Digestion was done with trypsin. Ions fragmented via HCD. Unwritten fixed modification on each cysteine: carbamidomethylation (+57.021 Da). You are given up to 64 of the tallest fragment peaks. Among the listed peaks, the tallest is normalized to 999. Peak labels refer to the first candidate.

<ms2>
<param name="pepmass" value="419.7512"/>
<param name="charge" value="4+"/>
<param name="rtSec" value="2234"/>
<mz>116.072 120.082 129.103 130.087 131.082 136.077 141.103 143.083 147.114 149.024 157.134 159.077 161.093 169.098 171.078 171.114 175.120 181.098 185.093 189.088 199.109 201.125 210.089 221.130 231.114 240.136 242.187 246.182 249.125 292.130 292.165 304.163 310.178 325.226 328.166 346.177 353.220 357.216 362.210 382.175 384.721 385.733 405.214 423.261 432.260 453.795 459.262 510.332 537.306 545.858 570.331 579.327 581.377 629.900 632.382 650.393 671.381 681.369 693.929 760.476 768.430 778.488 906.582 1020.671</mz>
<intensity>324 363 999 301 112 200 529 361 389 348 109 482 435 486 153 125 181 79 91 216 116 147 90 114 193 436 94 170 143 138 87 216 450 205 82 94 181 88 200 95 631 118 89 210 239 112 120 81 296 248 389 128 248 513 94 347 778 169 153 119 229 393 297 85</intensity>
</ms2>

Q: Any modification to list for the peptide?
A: None to report.

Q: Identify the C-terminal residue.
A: Lysine, written K.

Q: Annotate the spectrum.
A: 129.103 (y1-H2O); 629.900 (y11²⁺); 240.136 (internal APA); 161.093 (a2); 778.488 (y6); 147.114 (y1); 650.393 (y5); 130.087 (y1-NH3); 906.582 (y7); 537.306 (y4); 545.858 (y9²⁺); 581.377 (y10²⁺); 189.088 (b2); 136.077 (Imm-Y); 353.220 (internal PAAI); 246.182 (y2); 693.929 (y13²⁺); 171.078 (b2-H2O); 453.795 (y7²⁺); 405.214 (internal LYQ); 357.216 (y3-NH3); 510.332 (y8²⁺)

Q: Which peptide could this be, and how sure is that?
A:
- TSTGAPAAIKKLYQVK, high

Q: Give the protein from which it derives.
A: Macrophage-capping protein (CAPG, P40121), residues 128 to 143.

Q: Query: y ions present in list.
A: y1, y2, y4, y5, y6, y7, y8, y9, y10, y11 and y13.

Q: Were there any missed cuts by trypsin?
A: The peptide has 2, after K10 and K11.